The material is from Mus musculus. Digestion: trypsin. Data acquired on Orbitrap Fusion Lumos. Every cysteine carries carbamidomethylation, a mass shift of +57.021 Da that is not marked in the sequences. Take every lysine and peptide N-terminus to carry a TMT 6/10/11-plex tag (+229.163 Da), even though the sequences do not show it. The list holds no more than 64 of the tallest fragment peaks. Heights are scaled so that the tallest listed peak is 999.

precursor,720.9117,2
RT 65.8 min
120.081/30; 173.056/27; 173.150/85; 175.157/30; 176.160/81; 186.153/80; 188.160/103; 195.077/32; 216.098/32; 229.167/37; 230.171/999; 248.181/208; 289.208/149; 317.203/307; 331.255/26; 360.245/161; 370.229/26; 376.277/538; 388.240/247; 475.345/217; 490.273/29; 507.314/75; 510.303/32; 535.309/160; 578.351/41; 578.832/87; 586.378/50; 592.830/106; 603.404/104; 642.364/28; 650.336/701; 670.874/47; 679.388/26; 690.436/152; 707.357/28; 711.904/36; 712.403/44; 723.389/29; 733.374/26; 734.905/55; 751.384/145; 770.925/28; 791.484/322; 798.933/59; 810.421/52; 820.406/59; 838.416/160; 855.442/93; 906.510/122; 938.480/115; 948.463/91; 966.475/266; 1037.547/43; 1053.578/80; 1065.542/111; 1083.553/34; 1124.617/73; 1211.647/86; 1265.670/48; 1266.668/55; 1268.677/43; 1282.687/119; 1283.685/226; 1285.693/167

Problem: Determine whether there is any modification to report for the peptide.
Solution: No, there is none to report.

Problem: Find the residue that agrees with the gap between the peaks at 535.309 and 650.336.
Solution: The gap is 115.027, which matches aspartate (D), residue mass 115.027.

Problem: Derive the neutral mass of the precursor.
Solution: A neutral mass of 1439.809 Da follows from (m/z − 1.00728) × 2.

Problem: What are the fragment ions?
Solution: {"y1": 376.277, "y2": 475.345, "y3": 603.404, "y4": 690.436, "y5": 791.484, "y6": 906.510, "y7": 1053.578, "y8": 1124.617, "b1": 317.203, "b2": 388.240, "b3": 535.309, "b4": 650.336, "b5": 751.384, "b6": 838.416, "b7": 966.475, "b8": 1065.542, "y3-NH3": 586.378, "b2-H2O": 370.229, "b5-H2O": 733.374, "b6-H2O": 820.406, "b7-H2O": 948.463, "a1": 289.208, "a2": 360.245, "a3": 507.314, "a5": 723.389, "a6": 810.421, "a7": 938.480, "a8": 1037.547, "p-H2O++": 711.904, "p-NH3++": 712.403, "int(SQ)": 216.098, "immonium F": 120.081, "whole tag": 230.171}

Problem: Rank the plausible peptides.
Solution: SAFDTSQVK, secure, 99%

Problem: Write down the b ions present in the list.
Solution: b1, b2, b3, b4, b5, b6, b7 and b8.

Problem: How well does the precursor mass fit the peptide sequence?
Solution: Referenced to the computed m/z of 720.9086, the error is +4.3 ppm.

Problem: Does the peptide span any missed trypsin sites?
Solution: No missed cleavages.